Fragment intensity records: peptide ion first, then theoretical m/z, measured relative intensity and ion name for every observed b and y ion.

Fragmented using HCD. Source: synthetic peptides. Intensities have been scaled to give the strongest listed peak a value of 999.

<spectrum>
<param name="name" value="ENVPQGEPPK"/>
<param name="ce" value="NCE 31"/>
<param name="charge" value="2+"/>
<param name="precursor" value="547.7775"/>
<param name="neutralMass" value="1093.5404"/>
<mz>965.505 851.462 754.337 752.394 655.341 527.282 470.261 426.235 376.701 343.161 341.218 244.166 244.093 147.113</mz>
<height>3 64 18 999 65 97 9 37 556 97 499 54 516 13</height>
<assignment>"y9" "y8" "b7" "y7" "y6" "y5" "y4" "y8²⁺" "y7²⁺" "b3" "y3" "y2" "b2" "y1"</assignment>
</spectrum>

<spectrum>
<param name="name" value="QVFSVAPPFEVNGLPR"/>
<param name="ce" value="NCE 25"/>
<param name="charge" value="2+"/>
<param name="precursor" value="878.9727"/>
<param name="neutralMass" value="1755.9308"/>
<mz>1529.811 1382.743 1295.711 1196.642 1125.605 1028.552 784.431 765.409 655.389 632.340 598.825 563.306 561.303 556.320 462.235 375.203 272.172 228.134</mz>
<height>42 48 40 378 999 40 7 26 18 217 18 195 67 20 145 73 39 95</height>
<assignment>"y14" "y13" "y12" "y11" "y10" "y9" "y7" "y14²⁺" "y6" "b6" "y11²⁺" "y10²⁺" "b5" "y5" "b4" "b3" "y2" "b2"</assignment>
</spectrum>

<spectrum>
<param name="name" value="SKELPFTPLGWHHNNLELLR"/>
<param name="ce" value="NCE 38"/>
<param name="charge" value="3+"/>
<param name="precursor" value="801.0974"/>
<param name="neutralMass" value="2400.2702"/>
<mz>1598.855 1501.802 1388.718 1331.697 1145.617 1008.559 972.516 936.481 923.989 871.500 850.455 799.931 757.457 751.405 694.863 666.352 643.414 573.312 530.330 504.783 458.261 401.287 345.177 288.203 216.134 175.119</mz>
<height>229 61 270 128 656 999 340 36 85 640 185 782 195 99 218 30 87 248 117 166 258 255 776 85 709 395</height>
<assignment>"y13" "y12" "y11" "y10" "y9" "y8" "y16²⁺" "b16²⁺" "y15²⁺" "y7" "y14²⁺" "y13²⁺" "y6" "y12²⁺" "y11²⁺" "y10²⁺" "y5" "y9²⁺" "y4" "y8²⁺" "b4" "y3" "b3" "y2" "b2" "y1"</assignment>
</spectrum>

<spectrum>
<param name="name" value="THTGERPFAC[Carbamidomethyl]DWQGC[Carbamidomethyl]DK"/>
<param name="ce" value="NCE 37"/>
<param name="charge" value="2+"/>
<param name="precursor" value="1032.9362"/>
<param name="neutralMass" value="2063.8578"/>
<mz>1643.702 1586.681 1458.622 1383.546 1272.543 1068.387 997.485 926.448 913.883 908.357 793.844 793.330 729.815 682.327 636.775 607.250 526.226 499.246 479.192 422.170 397.183 340.162 262.140 239.114 147.113</mz>
<height>55 72 98 53 788 35 56 60 45 55 33 243 56 176 114 89 33 31 766 327 38 197 434 999 220</height>
<assignment>"b14" "b13" "b12" "y11" "b11" "y8" "b9" "b8" "y15²⁺" "y7" "b13²⁺" "y6" "b12²⁺" "b6" "b11²⁺" "y5" "b5" "b9²⁺" "y4" "y3" "b4" "b3" "y2" "b2" "y1"</assignment>
</spectrum>